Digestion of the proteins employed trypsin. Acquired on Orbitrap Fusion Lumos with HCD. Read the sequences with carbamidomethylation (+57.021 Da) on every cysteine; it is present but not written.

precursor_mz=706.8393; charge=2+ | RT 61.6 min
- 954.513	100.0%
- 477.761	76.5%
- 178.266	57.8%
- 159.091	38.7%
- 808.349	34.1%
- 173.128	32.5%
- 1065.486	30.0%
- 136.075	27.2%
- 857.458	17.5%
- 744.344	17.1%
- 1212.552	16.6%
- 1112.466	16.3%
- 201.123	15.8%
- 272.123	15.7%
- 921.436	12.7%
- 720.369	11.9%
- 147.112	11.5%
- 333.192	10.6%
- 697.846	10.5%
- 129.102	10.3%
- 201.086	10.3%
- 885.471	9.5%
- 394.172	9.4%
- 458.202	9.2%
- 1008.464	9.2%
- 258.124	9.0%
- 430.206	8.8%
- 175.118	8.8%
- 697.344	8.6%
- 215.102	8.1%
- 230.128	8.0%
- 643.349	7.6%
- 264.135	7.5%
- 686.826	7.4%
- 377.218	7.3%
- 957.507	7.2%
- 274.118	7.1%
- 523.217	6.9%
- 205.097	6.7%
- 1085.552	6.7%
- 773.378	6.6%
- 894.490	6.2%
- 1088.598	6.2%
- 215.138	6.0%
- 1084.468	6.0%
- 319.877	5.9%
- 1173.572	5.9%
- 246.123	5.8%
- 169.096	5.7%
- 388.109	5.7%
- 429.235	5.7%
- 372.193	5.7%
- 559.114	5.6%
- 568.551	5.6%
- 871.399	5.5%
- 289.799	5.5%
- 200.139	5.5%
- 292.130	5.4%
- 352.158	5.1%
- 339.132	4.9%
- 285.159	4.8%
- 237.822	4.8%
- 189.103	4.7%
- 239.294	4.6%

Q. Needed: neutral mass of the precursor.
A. Mass (neutral) 1411.664 Da, computed as (m/z − 1.00728) × 2.

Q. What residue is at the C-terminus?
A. Residue: lysine (K).

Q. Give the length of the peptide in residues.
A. 13 residues in total.

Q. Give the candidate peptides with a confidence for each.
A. SLFGSIGDIESCK
ID confidence: 0.99

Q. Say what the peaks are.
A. {"y1-H2O": 129.102, "y1": 147.112, "a2": 173.128, "b2": 201.123, "internal-FGS-H2O": 274.118, "internal-FGS": 292.130, "y3": 394.172, "y4": 523.217, "y7": 808.349, "y8": 921.436, "y9": 1008.464, "y10": 1065.486, "y11": 1212.552}
Another precursor seems to contribute: AEAWPPAQISWR, 2+, precursor 706.36. Ions: y1 175.118, b2 201.086, b3 272.123, b4 458.202, y7 857.458, y8 954.513